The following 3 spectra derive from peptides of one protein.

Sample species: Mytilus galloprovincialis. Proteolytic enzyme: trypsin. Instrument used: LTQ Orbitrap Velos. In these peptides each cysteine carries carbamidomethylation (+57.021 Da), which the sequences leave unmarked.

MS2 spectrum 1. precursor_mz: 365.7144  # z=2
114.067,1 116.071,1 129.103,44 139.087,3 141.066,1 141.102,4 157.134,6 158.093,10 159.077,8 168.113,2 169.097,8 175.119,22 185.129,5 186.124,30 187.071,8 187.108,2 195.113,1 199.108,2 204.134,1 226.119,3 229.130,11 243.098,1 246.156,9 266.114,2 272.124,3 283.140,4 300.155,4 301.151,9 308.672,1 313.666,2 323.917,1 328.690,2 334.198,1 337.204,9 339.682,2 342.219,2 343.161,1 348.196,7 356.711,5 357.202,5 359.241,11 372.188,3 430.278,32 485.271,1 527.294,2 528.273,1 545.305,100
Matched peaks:
- y1, 175.119
- y2, 246.156
- y3, 359.241
- y4, 430.278
- y5, 545.305
- y6 2+, 337.204
- b2, 186.124
- b3, 301.151
- b4, 372.188
- b5, 485.271
- y1-NH3, 158.093
- y2-NH3, 229.130
- y5-H2O, 527.294
- y5-NH3, 528.273
- y6-NH3 2+, 328.690
- b2-H2O, 168.113
- b2-NH3, 169.097
- b3-H2O, 283.140
- precursor-H2O 2+, 356.711
- precursor-NH3 2+, 357.202
- int(AL-CO), 157.134
- int(DA-CO), 159.077
- int(AL), 185.129
- int(DA), 187.071
- int(DAL), 300.155
Sequence: GKDALAR
Certainty: confident, 99%

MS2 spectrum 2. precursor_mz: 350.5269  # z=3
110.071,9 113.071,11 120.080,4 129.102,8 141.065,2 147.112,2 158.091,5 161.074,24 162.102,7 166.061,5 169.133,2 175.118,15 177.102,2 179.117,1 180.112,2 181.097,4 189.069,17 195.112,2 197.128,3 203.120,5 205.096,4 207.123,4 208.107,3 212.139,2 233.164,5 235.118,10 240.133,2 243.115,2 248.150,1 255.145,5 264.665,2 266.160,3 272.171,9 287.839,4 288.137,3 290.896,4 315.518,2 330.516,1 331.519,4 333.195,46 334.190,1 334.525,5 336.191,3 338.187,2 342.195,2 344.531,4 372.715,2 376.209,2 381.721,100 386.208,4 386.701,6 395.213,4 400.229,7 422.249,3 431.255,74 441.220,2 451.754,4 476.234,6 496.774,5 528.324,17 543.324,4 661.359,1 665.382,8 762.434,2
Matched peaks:
- y1, 175.118
- y2, 272.171
- y3, 400.229
- y4, 528.324
- y4 2+, 264.665
- y5, 665.382
- y5 2+, 333.195
- y6, 762.434
- y6 2+, 381.721
- y7 2+, 431.255
- y7 3+, 287.839
- y8 2+, 496.774
- y8 3+, 331.519
- b2, 189.069
- b3, 288.137
- y1-NH3, 158.091
- y2-NH3, 255.145
- a2, 161.074
- int(VP-CO), 169.133
- int(VP), 197.128
- int(PH-CO), 207.123
- int(PH), 235.118
- int(HK), 266.160
- H immonium, 110.071
Sequence: GMVPHKQPR
Certainty: confident, 99%

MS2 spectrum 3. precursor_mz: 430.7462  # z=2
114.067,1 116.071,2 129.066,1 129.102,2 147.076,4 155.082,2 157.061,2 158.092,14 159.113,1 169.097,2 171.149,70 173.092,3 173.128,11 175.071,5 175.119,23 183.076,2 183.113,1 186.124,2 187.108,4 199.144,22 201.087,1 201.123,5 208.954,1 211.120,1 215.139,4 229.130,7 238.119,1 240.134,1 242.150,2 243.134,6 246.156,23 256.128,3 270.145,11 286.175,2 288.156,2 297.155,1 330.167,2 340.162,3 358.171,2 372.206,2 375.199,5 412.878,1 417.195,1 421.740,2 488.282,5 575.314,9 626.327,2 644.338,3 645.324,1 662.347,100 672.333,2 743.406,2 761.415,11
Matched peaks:
- y1, 175.119
- y2, 246.156
- y3, 375.199
- y4, 488.282
- y5, 575.314
- y6, 662.347
- y7, 761.415
- b2, 199.144
- b3, 286.175
- y1-NH3, 158.092
- y2-NH3, 229.130
- y3-NH3, 358.171
- y6-H2O, 644.338
- y6-NH3, 645.324
- y7-H2O, 743.406
- y7-H2O 2+, 372.206
- a2, 171.149
- precursor-H2O 2+, 421.740
- int(SS-CO), 147.076
- int(SS-H2O), 157.061
- int(VS-CO), 159.113
- int(VS-H2O), 169.097
- int(EA-CO), 173.092
- int(SL-CO), 173.128
- int(SS), 175.071
- int(EA-H2O), 183.076
- int(SL-H2O), 183.113
- int(VS), 187.108
- int(EA), 201.087
- int(SL), 201.123
- int(LE-CO), 215.139
- int(LE), 243.134
- int(SSL-H2O), 270.145
- int(SSL), 288.156
- int(SLE), 330.167
- int(SSLE), 417.195
Sequence: VVSSLEAR
Certainty: confident, 99%

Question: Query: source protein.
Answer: Large ribosomal subunit protein uL13 (MGAL_10B071448, A0A8B6G7J5).

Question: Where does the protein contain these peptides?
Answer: GMVPHKQPR (87-95), GKDALAR (96-102), VVSSLEAR (153-160).

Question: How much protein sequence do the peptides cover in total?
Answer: The peptides include 24 of the 203 residues of the protein (12%).